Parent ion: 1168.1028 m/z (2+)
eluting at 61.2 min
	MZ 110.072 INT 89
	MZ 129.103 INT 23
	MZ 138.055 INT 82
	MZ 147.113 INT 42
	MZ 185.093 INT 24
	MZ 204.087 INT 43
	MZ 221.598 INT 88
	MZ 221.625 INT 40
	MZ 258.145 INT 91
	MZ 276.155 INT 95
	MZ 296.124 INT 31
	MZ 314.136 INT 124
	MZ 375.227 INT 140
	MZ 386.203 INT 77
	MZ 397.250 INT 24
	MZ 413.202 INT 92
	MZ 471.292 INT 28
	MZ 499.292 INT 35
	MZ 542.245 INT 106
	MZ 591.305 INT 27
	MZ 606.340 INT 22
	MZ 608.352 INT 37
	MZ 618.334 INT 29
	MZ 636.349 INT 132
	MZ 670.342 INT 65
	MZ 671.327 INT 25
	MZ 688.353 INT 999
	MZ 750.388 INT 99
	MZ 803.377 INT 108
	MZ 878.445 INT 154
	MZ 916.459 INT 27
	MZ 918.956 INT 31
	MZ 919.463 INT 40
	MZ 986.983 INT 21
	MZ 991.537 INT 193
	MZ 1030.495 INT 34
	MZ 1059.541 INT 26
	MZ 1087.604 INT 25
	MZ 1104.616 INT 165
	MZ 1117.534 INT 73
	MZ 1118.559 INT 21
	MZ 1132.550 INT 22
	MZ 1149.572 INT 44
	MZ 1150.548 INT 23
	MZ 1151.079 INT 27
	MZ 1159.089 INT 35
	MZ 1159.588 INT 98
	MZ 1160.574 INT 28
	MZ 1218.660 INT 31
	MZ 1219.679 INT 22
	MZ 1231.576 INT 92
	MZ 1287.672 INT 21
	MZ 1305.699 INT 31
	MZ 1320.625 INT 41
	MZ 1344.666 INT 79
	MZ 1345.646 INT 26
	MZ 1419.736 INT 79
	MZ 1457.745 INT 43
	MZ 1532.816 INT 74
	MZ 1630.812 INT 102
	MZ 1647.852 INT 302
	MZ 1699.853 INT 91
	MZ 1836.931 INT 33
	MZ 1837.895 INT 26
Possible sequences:
* SLQGLHNQLLNSNLDPSEVEK, 0.99
PTMs: none
Molecular formula: C99H163N29O36
Monoisotopic mass: 2334.1816 Da
Species: Homo sapiens
Precursor neutral mass: 2334.191 Da
Residues whose order the peaks leave open: S1-G4, S17-E18
What each peak is:
| m/z | ion |
|---|---|
| 110.072 | imm(H) |
| 129.103 | y1-H2O+ |
| 147.113 | y1+ |
| 185.093 | internal PS |
| 258.145 | y2-H2O+ |
| 276.155 | y2+ |
| 296.124 | internal PSE-H2O |
| 314.136 | internal PSE |
| 375.227 | y3+ |
| 386.203 | b4+ |
| 413.202 | internal LDPS |
| 471.292 | a5+ |
| 499.292 | b5+ |
| 542.245 | internal PSEVE |
| 591.305 | y5+ |
| 608.352 | a6+ |
| 618.334 | b6-H2O+ |
| 636.349 | b6+ |
| 670.342 | y6-H2O+ |
| 671.327 | y6-NH3+ |
| 688.353 | y6+ |
| 750.388 | b7+ |
| 803.377 | y7+ |
| 878.445 | b8+ |
| 916.459 | y8+ |
| 918.956 | y16++ |
| 919.463 | y16++ iso1 |
| 991.537 | b9+ |
| 1030.495 | y9+ |
| 1059.541 | y19-NH3++ |
| 1087.604 | b10-NH3+ |
| 1104.616 | b10+ |
| 1117.534 | y10+ |
| 1159.089 | precursor-H2O++ |
| 1159.588 | precursor-NH3++ |
| 1218.660 | b11+ |
| 1231.576 | y11+ |
| 1287.672 | b12-H2O+ |
| 1305.699 | b12+ |
| 1344.666 | y12+ |
| 1419.736 | b13+ |
| 1457.745 | y13+ |
| 1532.816 | b14+ |
| 1630.812 | b15-NH3+ |
| 1647.852 | b15+ |
| 1699.853 | y15+ |
| 1836.931 | y16+ |

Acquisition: Derived from Homo sapiens. Conditions of this sample: material: liver tissue; method: LC-MS/MS, Q Exactive HF. Fragment ions were generated by HCD.